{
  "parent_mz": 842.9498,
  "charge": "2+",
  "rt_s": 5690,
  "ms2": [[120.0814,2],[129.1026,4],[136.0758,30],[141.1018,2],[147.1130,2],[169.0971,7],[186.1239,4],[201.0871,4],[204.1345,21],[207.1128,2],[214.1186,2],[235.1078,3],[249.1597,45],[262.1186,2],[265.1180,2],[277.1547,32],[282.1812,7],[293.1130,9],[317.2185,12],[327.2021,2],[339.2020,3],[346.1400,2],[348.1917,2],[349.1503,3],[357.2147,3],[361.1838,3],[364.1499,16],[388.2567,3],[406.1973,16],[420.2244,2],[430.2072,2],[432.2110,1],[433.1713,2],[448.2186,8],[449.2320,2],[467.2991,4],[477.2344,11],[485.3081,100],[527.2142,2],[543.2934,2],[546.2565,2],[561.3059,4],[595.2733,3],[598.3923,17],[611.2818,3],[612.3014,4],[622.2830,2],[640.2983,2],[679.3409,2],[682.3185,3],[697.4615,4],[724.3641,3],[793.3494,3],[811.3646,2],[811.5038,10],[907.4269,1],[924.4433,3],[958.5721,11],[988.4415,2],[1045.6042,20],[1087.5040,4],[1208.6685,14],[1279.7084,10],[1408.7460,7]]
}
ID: LYEAYSFNVIPAIGK (confidence 99%)
Modifications: none
Elemental formula: C81H121N17O22
Precursor mass error: -1.3 ppm
Backbone bonds with an ion: 13 of 14
Observed mass: 1683.885 Da
Residues the ladder does not order: L1-Y2
Assignments: {"y5": 485.31, "a2": 249.16, "b2": 277.15, "Imm-Y": 136.08, "y2": 204.13, "y10": 1045.60, "y6": 598.39, "b3": 406.20, "int YEA": 364.15, "y11": 1208.67, "y3": 317.22, "y9": 958.57, "b4": 477.23, "y12": 1279.71, "y8": 811.50, "int YE": 293.11, "int SFNV": 448.22, "y13": 1408.75, "int PA": 169.10, "int IPA": 282.18, "y7": 697.46, "y1-H2O": 129.10, "b9": 1087.50, "a5": 612.30, "int EA": 201.09, "y2-H2O": 186.12, "y4": 388.26, "int SFN": 349.15, "int AY": 235.11, "int PAIG": 339.20, "y1": 147.11, "Imm-F": 120.08, "b5": 640.30, "int NVI": 327.20, "int NV": 214.12, "b5-H2O": 622.28, "int YEAY": 527.21, "b8": 988.44, "int FN": 262.12, "int AY-CO": 207.11, "int PA-CO": 141.10, "int YEA-H2O": 346.14, "int YE-CO": 265.12}

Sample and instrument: Species sampled: Methylocystis hydrogenophila. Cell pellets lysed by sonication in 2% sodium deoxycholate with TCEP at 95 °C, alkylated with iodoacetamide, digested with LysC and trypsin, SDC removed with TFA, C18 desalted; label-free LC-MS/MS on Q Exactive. Conditions of this sample: strain: SC2; material: cells. Proteins were subjected to digestion with trypsin. The mass spectrometer was Q Exactive.